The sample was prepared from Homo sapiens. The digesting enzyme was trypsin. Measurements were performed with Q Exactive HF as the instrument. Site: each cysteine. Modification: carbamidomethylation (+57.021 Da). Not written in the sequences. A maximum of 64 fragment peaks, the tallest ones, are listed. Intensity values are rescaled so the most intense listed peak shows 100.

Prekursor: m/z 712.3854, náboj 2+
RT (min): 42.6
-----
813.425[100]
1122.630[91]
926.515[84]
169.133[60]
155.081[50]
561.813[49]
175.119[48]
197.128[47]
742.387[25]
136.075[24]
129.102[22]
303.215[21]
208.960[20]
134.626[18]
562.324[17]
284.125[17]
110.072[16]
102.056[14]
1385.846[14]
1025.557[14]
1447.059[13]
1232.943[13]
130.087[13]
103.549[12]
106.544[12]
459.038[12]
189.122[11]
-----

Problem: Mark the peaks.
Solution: 102.056: immonium E; 136.075: immonium Y; 155.081: b2-H2O+; 169.133: PV-CO internal; 175.119: y1+; 197.128: PV internal; 284.125: b3-H2O+; 303.215: y2+; 561.813: y9++; 742.387: y5+; 813.425: y6+; 926.515: y7+; 1122.630: y9+

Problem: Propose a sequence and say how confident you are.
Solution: ATEPVIAFYEKR
Assignment confidence: confident

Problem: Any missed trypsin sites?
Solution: missed=1; after K11.

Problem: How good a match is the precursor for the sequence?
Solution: The m/z should be 712.3826 in theory, so the error is +3.9 ppm.

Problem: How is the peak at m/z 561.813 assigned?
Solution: m/z 561.813 is assigned as y9++, that is, the last 9 residues (PVIAFYEKR), charge 2+.

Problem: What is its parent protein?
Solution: Adenylate kinase isoenzyme 1 (AK1, P00568), residues 156 to 167.